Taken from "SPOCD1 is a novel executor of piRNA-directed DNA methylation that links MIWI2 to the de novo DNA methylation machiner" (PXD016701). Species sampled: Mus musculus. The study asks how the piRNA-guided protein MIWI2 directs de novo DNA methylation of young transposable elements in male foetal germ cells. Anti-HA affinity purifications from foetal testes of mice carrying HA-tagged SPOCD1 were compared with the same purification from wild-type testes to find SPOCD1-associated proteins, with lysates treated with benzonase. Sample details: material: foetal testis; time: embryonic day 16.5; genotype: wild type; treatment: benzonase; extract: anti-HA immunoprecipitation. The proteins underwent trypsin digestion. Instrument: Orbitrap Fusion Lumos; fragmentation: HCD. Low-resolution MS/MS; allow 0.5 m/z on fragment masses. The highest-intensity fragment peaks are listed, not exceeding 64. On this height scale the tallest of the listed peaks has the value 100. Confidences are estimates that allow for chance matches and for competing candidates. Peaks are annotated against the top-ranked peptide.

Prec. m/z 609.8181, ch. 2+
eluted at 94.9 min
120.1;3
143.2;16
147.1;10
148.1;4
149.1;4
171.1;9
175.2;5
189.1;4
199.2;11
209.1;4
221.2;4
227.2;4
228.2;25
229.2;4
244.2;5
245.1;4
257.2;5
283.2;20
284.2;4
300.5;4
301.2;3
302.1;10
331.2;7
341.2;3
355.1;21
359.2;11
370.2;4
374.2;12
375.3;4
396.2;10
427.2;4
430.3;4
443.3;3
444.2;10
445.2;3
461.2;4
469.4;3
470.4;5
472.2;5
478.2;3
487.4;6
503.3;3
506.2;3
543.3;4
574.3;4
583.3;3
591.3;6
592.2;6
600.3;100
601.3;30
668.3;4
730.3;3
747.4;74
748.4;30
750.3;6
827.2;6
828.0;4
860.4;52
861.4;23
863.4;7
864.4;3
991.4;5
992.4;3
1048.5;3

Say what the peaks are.
175.2 -> y1; 374.2 -> y3; 503.3 -> y4; 600.3 -> y5; 747.4 -> y6; 860.4 -> y7; 991.4 -> y8; 1048.5 -> y9; 171.1 -> b2; 228.2 -> b3; 359.2 -> b4; 472.2 -> b5; 583.3 -> y5-17; 730.3 -> y6-17; 341.2 -> b4-18; 143.2 -> a2; 331.2 -> a4; 444.2 -> a5; 120.1 -> Imm-F; 375.3 -> y3+i; 601.3 -> y5+i; 748.4 -> y6+i; 861.4 -> y7+i; 992.4 -> y8+i

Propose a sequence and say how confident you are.
* GLGMLFPEAQR [0.99]

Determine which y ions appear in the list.
y1, y3, y4, y5, y6, y7, y8 and y9.